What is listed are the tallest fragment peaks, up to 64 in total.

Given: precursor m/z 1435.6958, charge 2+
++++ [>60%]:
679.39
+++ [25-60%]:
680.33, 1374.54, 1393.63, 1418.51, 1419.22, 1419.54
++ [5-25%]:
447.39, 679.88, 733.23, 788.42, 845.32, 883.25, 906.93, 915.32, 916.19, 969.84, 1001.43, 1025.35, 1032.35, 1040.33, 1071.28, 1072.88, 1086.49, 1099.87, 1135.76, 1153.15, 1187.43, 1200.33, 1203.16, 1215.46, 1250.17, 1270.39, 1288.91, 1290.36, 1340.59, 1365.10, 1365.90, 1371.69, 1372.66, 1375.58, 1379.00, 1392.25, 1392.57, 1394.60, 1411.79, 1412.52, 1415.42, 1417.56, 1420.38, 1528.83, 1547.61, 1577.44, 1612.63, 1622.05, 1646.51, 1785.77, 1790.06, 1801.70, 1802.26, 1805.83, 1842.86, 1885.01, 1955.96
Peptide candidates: {"(tmt)-GGGSGGGAGGAGGGVTEEQEGFADGFVK(tmt)": "possible"}
Assigned peaks:
679.39	y4
1955.96	y17
1071.28	y20^2+
1086.49	b14

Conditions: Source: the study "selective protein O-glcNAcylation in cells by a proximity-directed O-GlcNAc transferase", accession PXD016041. Sample: Homo sapiens. Protein digestion was performed with trypsin. Mass spectrometer LTQ Orbitrap, fragmentation CID. MS2 resolution: low (0.5 m/z tolerance).